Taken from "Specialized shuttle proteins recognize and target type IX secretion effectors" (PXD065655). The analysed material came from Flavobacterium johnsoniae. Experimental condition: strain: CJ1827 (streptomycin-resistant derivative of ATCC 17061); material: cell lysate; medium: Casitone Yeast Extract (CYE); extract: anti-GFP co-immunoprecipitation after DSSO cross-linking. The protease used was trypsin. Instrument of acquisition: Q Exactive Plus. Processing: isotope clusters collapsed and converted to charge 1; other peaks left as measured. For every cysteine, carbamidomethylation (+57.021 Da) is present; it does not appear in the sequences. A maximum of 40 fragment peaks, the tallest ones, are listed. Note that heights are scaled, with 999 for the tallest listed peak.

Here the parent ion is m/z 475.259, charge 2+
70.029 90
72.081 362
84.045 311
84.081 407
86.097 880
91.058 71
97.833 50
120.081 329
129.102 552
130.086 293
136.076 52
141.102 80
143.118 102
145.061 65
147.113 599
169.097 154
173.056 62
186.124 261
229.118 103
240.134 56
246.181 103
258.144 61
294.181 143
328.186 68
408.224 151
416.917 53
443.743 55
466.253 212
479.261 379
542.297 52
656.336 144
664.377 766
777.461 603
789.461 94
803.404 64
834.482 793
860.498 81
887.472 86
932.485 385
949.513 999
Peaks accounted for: nothing assigned
Sequences that fit: unassigned